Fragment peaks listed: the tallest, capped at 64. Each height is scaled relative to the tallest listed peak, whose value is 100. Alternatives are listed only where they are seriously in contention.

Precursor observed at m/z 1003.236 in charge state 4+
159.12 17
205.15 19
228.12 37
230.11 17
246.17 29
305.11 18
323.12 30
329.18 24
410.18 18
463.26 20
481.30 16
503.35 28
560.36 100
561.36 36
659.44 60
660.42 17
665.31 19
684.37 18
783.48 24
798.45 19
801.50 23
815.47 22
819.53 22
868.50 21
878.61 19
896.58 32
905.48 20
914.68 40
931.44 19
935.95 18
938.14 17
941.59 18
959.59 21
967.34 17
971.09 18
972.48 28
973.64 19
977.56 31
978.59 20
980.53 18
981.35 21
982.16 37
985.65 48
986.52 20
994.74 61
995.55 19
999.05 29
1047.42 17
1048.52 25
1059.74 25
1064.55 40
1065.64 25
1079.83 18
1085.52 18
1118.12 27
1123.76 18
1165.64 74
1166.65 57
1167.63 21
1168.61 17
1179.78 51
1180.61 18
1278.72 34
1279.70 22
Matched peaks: 159.12 immonium W, 305.11 b3-H2O, 323.12 b3, 410.18 b4, 463.26 b5-H2O, 481.30 b5, 665.31 b7-H2O, 801.50 y7-H2O or b23^3, 819.53 y7, 977.56 y9, 978.59 y9 iso1, 999.05 precursor-H2O^4, 1064.55 y10, 1065.64 y10 iso1, 1165.64 y11, 1166.65 y11 iso1, 1278.72 y12, 1279.70 y12 iso1
Suggested sequence: NAHSATTWSGQYVGGAEARINTQW[+31.9898]LLTSGTTEANAWK
How sure: 25%
Other contenders: NAHSATTW[+31.9898]SGQYVGGAEARINTQWLLTSGTTEANAWK 10%; anything else 65%
Precursor neutral mass: 4008.915 Da

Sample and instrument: This sample is of Trypanosoma brucei origin. Experimental condition: strain: procyclic form 29-13; material: mitochondrial extract; extract: streptavidin pulldown of biotinylated proteins; genotype: parental (no TurboID). Cleaved with trypsin. Instrument used: Orbitrap Fusion Lumos. Fragmentation used: HCD. Fragment masses are of low resolution, good to about 0.5 m/z.